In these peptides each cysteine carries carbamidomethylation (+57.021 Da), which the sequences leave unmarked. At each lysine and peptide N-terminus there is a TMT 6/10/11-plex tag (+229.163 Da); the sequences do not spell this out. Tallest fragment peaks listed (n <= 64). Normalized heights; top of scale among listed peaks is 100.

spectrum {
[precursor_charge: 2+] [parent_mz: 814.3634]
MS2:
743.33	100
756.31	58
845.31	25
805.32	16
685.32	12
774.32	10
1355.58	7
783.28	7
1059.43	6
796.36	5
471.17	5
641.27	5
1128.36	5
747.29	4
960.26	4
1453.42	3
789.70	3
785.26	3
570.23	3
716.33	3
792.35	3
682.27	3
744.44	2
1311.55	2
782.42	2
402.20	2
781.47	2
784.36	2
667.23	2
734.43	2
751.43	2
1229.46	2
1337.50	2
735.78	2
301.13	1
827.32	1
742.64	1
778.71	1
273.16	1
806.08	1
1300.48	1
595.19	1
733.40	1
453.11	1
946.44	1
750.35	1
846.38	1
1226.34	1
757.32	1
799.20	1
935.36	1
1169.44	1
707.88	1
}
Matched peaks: y5 = 595.19, y6 = 682.27, y7 = 845.31, y8 = 960.26, y9 = 1059.43, b5 = 783.28, b11 = 1453.42, y10-H3PO4 = 1128.36, y11-H3PO4 = 1229.46, b3-H3PO4 = 471.17, b4-H3PO4 = 570.23, b5-H3PO4 = 685.32, b7-H3PO4 = 935.36, b9-H3PO4 = 1169.44, b11-H3PO4 = 1355.58, parent-H2O²⁺ = 805.32, b5+i = 784.36, y7+i = 846.38
Call: ATS(+79.97)VDYSSFADR (confidence 98%)
Modifications: phosphorylation on S3 | Elemental formula: C64[13C]4H104N16[15N]O27P | Mass error: -0.4 ppm | Backbone bonds with an ion: 6 of 11 | Precursor neutral mass: 1626.712 Da | Residues whose order the peaks leave open: A1-S3, S8-D11

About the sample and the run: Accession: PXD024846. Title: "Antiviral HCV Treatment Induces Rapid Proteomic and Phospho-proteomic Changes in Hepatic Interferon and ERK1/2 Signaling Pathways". Species sampled: Homo sapiens. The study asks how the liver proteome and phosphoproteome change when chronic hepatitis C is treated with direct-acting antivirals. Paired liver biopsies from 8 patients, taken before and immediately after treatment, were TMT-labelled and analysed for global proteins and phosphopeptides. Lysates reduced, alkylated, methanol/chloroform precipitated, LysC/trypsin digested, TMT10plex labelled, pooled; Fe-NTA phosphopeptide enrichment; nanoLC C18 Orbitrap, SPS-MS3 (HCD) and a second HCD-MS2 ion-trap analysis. Experimental condition: material: liver biopsy; clinical group: chronic hepatitis C virus infection; treatment: before and after direct-acting antiviral therapy mixed in TMT plex. MS used: Orbitrap Fusion. Low-resolution MS/MS; allow 0.5 m/z on fragment masses.